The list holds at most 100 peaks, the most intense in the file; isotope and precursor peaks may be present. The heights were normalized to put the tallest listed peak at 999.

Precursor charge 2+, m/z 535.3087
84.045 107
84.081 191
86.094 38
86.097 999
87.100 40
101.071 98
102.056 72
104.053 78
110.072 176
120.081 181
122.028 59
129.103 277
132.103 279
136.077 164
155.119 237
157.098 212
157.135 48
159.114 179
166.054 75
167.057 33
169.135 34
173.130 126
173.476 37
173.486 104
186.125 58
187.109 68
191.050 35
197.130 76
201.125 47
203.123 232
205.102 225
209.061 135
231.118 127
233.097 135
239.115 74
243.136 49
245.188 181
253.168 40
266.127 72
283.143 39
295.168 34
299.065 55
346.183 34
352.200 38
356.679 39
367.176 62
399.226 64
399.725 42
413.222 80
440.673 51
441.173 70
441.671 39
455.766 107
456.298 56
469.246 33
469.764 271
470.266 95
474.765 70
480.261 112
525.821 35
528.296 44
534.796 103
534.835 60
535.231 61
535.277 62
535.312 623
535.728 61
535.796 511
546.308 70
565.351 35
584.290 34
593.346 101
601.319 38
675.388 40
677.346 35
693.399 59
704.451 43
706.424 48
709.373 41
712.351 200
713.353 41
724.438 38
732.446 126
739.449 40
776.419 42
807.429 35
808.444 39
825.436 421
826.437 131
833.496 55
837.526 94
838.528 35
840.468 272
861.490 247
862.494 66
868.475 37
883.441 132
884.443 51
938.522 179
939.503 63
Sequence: TMITHQILL 99%
Chemical formula: C48H84N12O13S | Calculated monoisotopic mass: 1068.6002 Da | Mass error: +2.5 ppm | Explained intensity: 43% | Bonds covered: 6 of 8 | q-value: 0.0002 | Taxon: Homo sapiens | Neutral mass: 1068.603 Da | Stretches of unproven order: T1-M2, T4-H5
Annotation:
ion	m/z
Q-NH3 immonium	84.045
L/I immonium	86.097
L/I immonium iso1	87.100
Q immonium	101.071
M immonium	104.053
H immonium	110.072
y1	132.103
a2	205.102
b2	233.097
y2	245.188
b3	346.183
internal-ITH	352.200
b6²⁺	356.679
internal-THQ	367.176
b7²⁺	413.222
b8²⁺	469.764
b8²⁺ iso1	470.266
internal-ITHQ	480.261
precursor²⁺	535.312
b5	584.290
b6	712.351
b6 iso1	713.353
y6	724.438
b7-H2O	807.429
b7	825.436
b7 iso1	826.437
y7	837.526
y7 iso1	838.528
b8	938.522
Likely also present: VMFNGKVYL (2+, m/z 535.79): b2 231.118, y2 295.168, b6 677.346, y6 693.399, b7 776.419, y7 840.468

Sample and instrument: Origin (species): Homo sapiens. Sample details: run type: fraction series; strain: SK-N-MC expressing HLA-A*02:01; material: cells; health: Ewing sarcoma; treatment: interferon gamma; dose: 100 IU/mL; time: 24 h; extract: HLA class I peptides (bb7.2 immunoprecipitation); fraction: 5. Sample preparation did not include digestion with a protease. Precursors were fragmented using HCD; instrument: Orbitrap Fusion.